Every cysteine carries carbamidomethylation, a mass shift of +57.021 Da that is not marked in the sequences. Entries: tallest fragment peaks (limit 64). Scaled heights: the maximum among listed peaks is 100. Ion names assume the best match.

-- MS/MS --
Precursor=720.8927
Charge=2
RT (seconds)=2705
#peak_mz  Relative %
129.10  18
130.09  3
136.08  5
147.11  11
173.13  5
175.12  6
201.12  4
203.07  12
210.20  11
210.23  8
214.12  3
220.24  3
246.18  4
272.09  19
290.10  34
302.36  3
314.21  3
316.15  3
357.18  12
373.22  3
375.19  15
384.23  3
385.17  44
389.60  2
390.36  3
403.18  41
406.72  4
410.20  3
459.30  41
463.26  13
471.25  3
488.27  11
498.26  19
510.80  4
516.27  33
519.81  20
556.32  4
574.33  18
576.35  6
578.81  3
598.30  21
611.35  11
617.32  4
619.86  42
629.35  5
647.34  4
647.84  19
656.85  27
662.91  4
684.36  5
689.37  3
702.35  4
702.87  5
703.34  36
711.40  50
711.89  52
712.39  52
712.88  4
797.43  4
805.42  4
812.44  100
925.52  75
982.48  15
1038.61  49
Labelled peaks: 147.11: y1; 246.18: y2; 459.30: y4; 574.33: y5; 711.40: y6; 812.44: y7; 406.72: y7++; 925.52: y8; 463.26: y8++; 1038.61: y9; 519.81: y9++; 576.35: y10++; 619.86: y11++; 203.07: b2; 290.10: b3; 403.18: b4; 516.27: b5; 629.35: b6; 982.48: b9; 598.30: b11++; 647.84: b12++; 129.10: y1-H2O; 130.09: y1-NH3; 556.32: y5-H2O; 510.80: y9-H2O++; 272.09: b3-H2O; 385.17: b4-H2O; 498.26: b5-H2O; 611.35: b6-H2O; 375.19: a4; 488.27: a5; 711.89: parent-H2O++; 712.39: parent-NH3++; 173.13: internal SI-CO; 201.12: internal SI; 314.21: internal SIL; 316.15: internal DSI
Assignment: SDSILLTHDGRVK (near certain, 99%)
Calculated mass: 1439.7732 Da | Precursor error: -1.7 ppm | Protein match: Serine/threonine-protein kinase PAK 4 (PAK4, O96013) | Species: Homo sapiens | Measured neutral mass: 1439.771 Da

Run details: The sample originates from Homo sapiens. The sample: material: cultured breast cancer cells; fraction: 01. Digestion of the proteins employed trypsin. The data were collected using HCD fragmentation.